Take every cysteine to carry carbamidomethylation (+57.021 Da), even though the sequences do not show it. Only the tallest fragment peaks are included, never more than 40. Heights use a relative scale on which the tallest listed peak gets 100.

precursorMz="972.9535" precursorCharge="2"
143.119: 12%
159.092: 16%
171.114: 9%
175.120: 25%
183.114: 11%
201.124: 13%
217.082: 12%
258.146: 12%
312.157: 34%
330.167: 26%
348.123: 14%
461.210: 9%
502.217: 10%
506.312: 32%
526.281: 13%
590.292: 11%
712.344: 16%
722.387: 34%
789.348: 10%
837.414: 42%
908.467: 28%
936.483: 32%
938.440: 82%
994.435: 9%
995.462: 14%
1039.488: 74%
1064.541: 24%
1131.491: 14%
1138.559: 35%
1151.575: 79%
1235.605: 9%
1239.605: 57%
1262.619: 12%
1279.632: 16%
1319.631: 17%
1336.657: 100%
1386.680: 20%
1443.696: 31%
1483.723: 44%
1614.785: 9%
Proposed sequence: AVDDTGFTVTPEGEGFFR
Assignment confidence: near certain
Modifications: none
Monoisotopic mass: 1943.8901 Da
Precursor mass error: +1.2 ppm
Share of listed intensity explained: 38%
Cleavages seen: 10 of 17
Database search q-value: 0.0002
Source protein: GTPase Obg (obg, A0ABY3Z694)
Order not fixed by the main ion series: A1-V2, D3-T5, P11-E12, G13-E14, G15-F17
Matched peaks: [(143.119, "a2"), (171.114, "b2"), (175.120, "y1"), (258.146, "a3"), (502.217, "b5"), (526.281, "y4"), (712.344, "y6"), (789.348, "b8-H2O"), (938.440, "y8"), (1039.488, "y9"), (1138.559, "y10"), (1239.605, "y11"), (1386.680, "y12"), (1443.696, "y13")]

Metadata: Species: Streptomyces rimosus subsp. rimosus. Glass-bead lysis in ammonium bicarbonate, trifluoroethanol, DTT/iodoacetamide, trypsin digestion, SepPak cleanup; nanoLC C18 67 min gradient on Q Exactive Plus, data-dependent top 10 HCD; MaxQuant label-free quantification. The sample: material: cells. The proteins had been digested by trypsin. Processing: isotope clusters collapsed and converted to charge 1; other peaks left as measured.